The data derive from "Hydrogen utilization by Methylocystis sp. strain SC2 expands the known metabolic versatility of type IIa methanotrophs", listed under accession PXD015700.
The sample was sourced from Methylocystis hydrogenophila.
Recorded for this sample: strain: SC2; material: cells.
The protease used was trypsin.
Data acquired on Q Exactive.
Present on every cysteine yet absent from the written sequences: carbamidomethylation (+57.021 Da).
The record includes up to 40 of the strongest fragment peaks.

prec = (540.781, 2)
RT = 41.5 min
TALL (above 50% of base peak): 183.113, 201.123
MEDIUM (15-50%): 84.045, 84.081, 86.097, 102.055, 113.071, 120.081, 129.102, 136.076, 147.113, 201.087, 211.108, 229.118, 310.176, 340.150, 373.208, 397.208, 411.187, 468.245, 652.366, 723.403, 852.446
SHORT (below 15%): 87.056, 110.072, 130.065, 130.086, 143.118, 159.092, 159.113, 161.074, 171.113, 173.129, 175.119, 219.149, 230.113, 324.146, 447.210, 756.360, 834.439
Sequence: EVEALAASYK (prob. 99%)
PTMs: none
Calculated mass: 1079.5499 Da
Explained intensity: 72%
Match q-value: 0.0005
Measured neutral mass: 1079.547 Da
Order taken from the database: E1-V2, L5-A6
Fragment annotation:
m/z 84.045: Imm-E-H2O
m/z 84.081: Imm-K-NH3
m/z 86.097: Imm-L/I
m/z 102.055: a1
m/z 129.102: y1-H2O
m/z 130.086: y1-NH3
m/z 136.076: Imm-Y
m/z 147.113: y1
m/z 201.087: int. EA
m/z 201.123: a2
m/z 211.108: b2-H2O
m/z 229.118: b2
m/z 230.113: int. AAS
m/z 310.176: y2
m/z 340.150: b3-H2O
m/z 397.208: y3
m/z 411.187: b4-H2O
m/z 468.245: y4
m/z 652.366: y6
m/z 723.403: y7
m/z 834.439: y8-H2O
m/z 852.446: y8